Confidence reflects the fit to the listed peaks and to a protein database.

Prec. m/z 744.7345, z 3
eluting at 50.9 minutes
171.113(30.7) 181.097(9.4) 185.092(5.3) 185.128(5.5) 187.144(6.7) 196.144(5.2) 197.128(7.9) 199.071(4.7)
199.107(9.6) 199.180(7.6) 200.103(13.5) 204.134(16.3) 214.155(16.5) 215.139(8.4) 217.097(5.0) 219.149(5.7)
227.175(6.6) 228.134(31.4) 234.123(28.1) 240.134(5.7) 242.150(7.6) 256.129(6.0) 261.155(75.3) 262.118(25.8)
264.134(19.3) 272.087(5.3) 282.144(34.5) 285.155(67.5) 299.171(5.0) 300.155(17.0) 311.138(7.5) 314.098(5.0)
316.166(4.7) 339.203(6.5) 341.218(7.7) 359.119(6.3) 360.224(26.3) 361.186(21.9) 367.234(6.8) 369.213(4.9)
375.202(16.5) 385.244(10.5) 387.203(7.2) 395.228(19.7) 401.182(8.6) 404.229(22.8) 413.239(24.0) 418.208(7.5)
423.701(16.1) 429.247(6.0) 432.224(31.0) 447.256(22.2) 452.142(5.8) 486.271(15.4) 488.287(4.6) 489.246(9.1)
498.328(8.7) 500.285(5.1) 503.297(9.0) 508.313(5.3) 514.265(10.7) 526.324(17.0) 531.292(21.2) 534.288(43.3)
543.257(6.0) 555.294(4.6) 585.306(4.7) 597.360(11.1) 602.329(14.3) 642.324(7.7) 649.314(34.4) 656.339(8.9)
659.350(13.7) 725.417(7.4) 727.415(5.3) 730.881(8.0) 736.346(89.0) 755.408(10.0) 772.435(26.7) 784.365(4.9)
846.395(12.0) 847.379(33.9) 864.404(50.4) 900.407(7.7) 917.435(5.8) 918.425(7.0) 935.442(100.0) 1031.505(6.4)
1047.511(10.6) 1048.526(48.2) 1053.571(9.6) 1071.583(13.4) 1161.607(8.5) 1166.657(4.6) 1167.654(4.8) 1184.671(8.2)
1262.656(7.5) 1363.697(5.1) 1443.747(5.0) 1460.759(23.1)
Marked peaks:
204.134  y_2 +GK
261.155  y_3 +G
360.224  y_4 +V
447.256  y_5 +S
534.288  y_6 +S
649.314  y_7 +D
736.346  y_8 +S
864.404  y_9 +Q
935.442  y_10 +A
1048.526  y_11 +L
1161.607  y_12 +L
1262.656  y_13 +T
1363.697  y_14 +T
1460.759  y_15 +P
730.881  y_15++
171.113  b_2 +GI
285.155  b_3 +N
432.224  b_4 +F
531.292  b_5 +V
659.350  b_6 +Q
772.435  b_7 +I
1071.583  b_10 +PTT
1184.671  b_11 +L
429.247  y_5-H2O
846.395  y_9-H2O
847.379  y_9-NH3
423.701  y_9-H2O++
917.435  y_10-H2O
1031.505  y_11-NH3
514.265  b_5-NH3
642.324  b_6-NH3
755.408  b_7-NH3
1053.571  b_10-H2O
1166.657  b_11-H2O
404.229  a_4
503.297  a_5
181.097  internal PT-H2O
185.128  internal LA
187.144  internal TL-CO
197.128  internal TL-H2O
199.107  internal PT
199.180  internal LL-CO
200.103  internal AQ
214.155  internal QI-CO
215.139  internal TL
227.175  internal LL
228.134  internal IN
234.123  internal NF-CO
242.150  internal QI
262.118  internal NF
282.144  internal PTT-H2O
300.155  internal PTT
339.203  internal QIP
341.218  internal VQI
361.186  internal NFV
375.202  internal INF
413.239  internal IPTT
488.287  internal FVQI
489.246  internal NFVQ
526.324  internal PTTLL
597.360  internal PTTLLA
1167.654  b_11-H2O isotope
Likeliest peptide: GINFVQIPTTLLAQSDSSVGGK
Estimated probability: 99%
Also possible: -
PTMs: none; Elemental formula: C98H162N26O33; Error: +0.9 ppm; Cleavages seen: 19 of 21; Organism: Acetivibrio thermocellus; Order not shown by the fragments: G1-I2, G21-K22

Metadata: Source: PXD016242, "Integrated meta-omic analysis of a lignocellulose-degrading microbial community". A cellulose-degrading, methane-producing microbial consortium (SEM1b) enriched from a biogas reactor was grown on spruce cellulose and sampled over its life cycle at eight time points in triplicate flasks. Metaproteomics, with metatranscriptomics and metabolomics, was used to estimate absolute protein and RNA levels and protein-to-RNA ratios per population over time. Recorded for this sample: organism: SEM1b microbial consortium (Ruminiclostridium thermocellum, Coprothermobacter proteolyticus, Methanothermobacter thermautotrophicus and others); material: cells from culture; medium: spruce cellulose medium; time: 13 h. Protease for the digest: trypsin. Spectra were acquired by HCD fragmentation; the instrument was Q Exactive.